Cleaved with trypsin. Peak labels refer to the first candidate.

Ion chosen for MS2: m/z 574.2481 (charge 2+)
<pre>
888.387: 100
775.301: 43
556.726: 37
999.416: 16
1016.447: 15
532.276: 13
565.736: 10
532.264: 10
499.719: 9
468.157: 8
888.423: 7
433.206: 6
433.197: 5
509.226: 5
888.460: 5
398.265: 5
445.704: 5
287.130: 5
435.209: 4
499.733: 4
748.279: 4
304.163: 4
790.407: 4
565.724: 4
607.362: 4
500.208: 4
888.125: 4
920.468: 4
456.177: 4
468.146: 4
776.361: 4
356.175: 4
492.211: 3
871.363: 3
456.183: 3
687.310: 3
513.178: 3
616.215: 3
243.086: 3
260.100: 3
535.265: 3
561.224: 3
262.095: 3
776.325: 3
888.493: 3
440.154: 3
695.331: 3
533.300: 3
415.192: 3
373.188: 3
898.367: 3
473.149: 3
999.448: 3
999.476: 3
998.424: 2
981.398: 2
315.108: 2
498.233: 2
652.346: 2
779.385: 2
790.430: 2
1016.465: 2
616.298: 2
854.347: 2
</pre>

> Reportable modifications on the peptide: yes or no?
Yes, modified as follows: phosphorylation on Y4.

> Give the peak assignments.
287.130 y2-NH3, 304.163 y2, 373.188 b3, 415.192 y3-H2O, 433.206 y3, 499.719 y7-H2O++, 500.208 y7-NH3++, 532.276 y4, 565.736 prec-NH3++, 616.215 b4, 775.301 y5, 871.363 y6-NH3, 888.387 y6, 998.424 y7-H2O, 999.416 y7-NH3, 1016.447 y7

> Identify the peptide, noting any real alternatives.
* MQLY[+79.9663]VEER | 99%

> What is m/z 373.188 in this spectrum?
Identity of m/z 373.188: b3 - the first 3 residues (MQL), charge 1+.

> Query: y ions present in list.
y2, y3, y4, y5, y6 and y7.

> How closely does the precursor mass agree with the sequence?
m/z (calc) = 574.2463; error = +3.1 ppm.